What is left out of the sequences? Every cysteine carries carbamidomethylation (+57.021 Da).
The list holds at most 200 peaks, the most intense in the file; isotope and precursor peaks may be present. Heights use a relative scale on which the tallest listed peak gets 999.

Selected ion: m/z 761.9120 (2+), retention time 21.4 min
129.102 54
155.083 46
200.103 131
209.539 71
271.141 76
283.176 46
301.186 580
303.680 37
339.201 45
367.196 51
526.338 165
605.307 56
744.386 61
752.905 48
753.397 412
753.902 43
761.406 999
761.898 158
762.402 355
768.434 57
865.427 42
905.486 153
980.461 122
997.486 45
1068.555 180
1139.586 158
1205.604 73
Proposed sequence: QAALAYHQNPKPGK (almost certain, 99%)
Precursor error: +2.8 ppm
Bond coverage: 8 of 13
Residues the ladder does not order: Q1-A2, Q8-N9, P10-K11, P12-K14
Matched peaks:
| m/z | ion |
|---|---|
| 301.186 | y3 |
| 753.397 | p-NH3++ |
| 1068.555 | y9 |
| 526.338 | y5 |
| 1139.586 | y10 |
| 905.486 | y8 |
| 200.103 | b2 |
| 980.461 | b9-NH3 |
| 271.141 | b3 |
| 1205.604 | b11-NH3 |
| 768.434 | y7 |
| 129.102 | y1-H2O |
| 367.196 | b4-NH3 |
| 752.905 | p-H2O++ |
| 155.083 | int(PG) |
| 283.176 | y3-H2O |
| 997.486 | b9 |
| 753.902 | p-NH3++ iso1 |
| 865.427 | b8-H2O |

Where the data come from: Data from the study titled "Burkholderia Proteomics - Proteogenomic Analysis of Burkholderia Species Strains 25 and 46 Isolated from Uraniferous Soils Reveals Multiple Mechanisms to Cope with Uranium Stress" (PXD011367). Sample source (organism): Burkholderia sp. H5.7(2011). The sample: strain: SRS-46; genome: SAMN08567954; material: cells; treatment: uranyl nitrate; dose: 1000 µM uranium; time: 1 day; medium: 4 M medium with 0.04% yeast extract. Protein digestion was performed with trypsin. Data acquired on Q Exactive.